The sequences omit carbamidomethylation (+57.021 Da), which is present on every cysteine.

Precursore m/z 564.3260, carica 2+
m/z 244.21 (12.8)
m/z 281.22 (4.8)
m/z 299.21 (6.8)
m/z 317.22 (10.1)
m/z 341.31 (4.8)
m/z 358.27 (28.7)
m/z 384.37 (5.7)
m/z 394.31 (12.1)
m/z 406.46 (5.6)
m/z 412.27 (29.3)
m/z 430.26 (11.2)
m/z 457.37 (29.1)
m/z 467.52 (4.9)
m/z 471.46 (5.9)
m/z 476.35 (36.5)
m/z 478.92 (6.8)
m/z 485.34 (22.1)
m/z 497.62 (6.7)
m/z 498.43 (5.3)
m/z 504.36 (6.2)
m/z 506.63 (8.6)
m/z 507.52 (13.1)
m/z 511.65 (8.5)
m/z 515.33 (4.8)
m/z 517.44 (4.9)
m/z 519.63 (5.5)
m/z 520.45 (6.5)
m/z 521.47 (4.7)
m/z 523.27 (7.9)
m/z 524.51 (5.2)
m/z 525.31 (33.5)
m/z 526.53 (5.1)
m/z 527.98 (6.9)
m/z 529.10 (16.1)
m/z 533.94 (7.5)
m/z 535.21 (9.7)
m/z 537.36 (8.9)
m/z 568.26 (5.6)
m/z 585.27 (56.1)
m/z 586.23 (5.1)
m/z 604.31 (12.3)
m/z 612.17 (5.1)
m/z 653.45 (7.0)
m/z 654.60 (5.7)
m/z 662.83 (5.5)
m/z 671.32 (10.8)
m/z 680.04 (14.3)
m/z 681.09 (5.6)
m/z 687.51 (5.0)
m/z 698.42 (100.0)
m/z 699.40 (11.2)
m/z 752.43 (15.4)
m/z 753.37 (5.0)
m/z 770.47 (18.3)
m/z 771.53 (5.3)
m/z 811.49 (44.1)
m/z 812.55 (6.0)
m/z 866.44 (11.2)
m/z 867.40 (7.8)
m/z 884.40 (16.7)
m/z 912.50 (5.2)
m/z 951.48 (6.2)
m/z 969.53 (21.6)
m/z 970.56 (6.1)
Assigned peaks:
* 244.21 = y2
* 358.27 = y3
* 457.37 = y4
* 585.27 = y5
* 698.42 = y6
* 811.49 = y7
* 912.50 = y8
* 969.53 = y9
* 485.34 = y9++
* 317.22 = b4
* 430.26 = b5
* 671.32 = b7
* 770.47 = b8
* 884.40 = b9
* 568.26 = y5-NH3
* 951.48 = y9-H2O
* 476.35 = y9-H2O++
* 299.21 = b4-H2O
* 412.27 = b5-H2O
* 525.31 = b6-H2O
* 653.45 = b7-H2O
* 752.43 = b8-H2O
* 866.44 = b9-H2O
* 515.33 = a6
* 586.23 = y5 M+1
* 699.40 = y6 M+1
* 771.53 = b8 M+1
* 812.55 = y7 M+1
* 970.56 = y9 M+1
Interpretation: SAGTLLQVNPK
Probability: 0.99
Modified residues: none
Formula: C49H86N14O16
Precursor error: +2.5 ppm
Intensity explained: 69%
Backbone bonds with an ion: 8 of 10
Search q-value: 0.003
Protein: Interference hedgehog (ihog, Q9VM64)
Organism: Drosophila melanogaster
Measured neutral mass: 1126.637 Da
Stretches of unproven order: S1-A2, P10-K11

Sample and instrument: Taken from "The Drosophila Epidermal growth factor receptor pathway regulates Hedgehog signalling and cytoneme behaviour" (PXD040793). Material from Drosophila melanogaster was analysed. Recorded for this sample: material: whole larvae; genotype: act-Gal4, Gal80ts > UAS-Ihog-RFP; treatment: RFP-Trap pull-down of Ihog-RFP; time: 18 h transgene expression; extract: RFP-Trap immunoprecipitate. Enzymatic digestion was performed using trypsin. Run on LTQ Orbitrap Velos, fragmented with CID. Fragment m/z values are accurate only to about 0.5.